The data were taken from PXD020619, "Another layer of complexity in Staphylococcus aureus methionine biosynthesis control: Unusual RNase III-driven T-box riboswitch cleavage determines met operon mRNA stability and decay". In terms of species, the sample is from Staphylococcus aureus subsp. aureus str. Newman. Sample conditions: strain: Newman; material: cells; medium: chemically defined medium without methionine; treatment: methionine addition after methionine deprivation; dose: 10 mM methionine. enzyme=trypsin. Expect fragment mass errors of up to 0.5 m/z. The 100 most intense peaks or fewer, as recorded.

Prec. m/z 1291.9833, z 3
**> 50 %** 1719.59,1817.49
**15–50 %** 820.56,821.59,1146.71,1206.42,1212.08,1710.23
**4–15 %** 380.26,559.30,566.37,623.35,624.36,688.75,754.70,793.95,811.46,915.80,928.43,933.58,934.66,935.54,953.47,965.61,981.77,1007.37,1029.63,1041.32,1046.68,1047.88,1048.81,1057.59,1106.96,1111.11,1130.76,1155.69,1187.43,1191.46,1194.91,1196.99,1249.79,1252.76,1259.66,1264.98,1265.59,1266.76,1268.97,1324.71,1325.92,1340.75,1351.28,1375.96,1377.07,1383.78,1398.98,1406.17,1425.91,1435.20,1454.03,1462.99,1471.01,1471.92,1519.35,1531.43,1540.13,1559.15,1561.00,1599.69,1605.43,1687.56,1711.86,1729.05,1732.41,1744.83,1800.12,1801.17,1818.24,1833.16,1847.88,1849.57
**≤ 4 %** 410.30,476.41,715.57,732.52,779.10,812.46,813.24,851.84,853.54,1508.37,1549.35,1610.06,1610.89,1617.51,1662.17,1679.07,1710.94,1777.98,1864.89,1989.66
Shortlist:
* QLPVPMM(ox)NIVNGGSHSDAPIAFQEFMILPVGATTFK (40%)
* QLPVPM(ox)MNIVNGGSHSDAPIAFQEFMILPVGATTFK (35%)
* QLPVPMMNIVNGGSH(ox)SDAPIAFQEFMILPVGATTFK (5%)
Localization is not certain.
Protein: Enolase (eno, A6QF85); Residues: 143-178; Observed mass: 3872.928 Da
Peak labels for the first candidate: 624.36 is y6, 820.56 is y8, 933.58 is y9, 1046.68 is y10, 1324.71 is y12, 1729.05 is y15, 1800.12 is y16, 1041.32 is y19++, 1531.43 is y29++, 1212.08 is y34+++, 1864.89 is b18, 981.77 is b19++, 1710.94 is y15-H2O, 1146.71 is y32+++ or b22++, 1710.23 is y32-H2O++ or y32-NH3++, 821.59 is y8 13C, 934.66 is y9 13C, 1711.86 is y15-H2O 13C, 1801.17 is y16 13C